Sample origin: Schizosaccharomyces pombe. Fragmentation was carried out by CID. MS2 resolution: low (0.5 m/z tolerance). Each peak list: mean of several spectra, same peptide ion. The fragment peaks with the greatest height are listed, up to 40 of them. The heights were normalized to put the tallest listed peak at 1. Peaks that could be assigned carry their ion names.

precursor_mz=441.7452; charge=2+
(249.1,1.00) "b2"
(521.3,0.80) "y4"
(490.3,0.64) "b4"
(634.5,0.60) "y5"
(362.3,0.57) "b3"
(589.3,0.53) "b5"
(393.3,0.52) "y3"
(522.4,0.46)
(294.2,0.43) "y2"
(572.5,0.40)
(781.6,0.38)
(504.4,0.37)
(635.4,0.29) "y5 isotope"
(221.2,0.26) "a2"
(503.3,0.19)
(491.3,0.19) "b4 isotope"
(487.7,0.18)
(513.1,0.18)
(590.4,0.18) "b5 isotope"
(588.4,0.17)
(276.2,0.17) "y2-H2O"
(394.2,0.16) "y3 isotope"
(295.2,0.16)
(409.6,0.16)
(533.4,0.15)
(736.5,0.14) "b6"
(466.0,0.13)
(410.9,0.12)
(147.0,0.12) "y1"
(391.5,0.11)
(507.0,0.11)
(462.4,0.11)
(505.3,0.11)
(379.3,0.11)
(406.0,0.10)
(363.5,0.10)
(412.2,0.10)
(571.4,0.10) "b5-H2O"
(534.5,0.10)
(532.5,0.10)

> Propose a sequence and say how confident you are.
Q(pyro)HLQVFK [secure]

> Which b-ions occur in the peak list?
b2, b3, b4, b5 and b6.

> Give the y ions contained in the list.
y1, y2, y3, y4 and y5.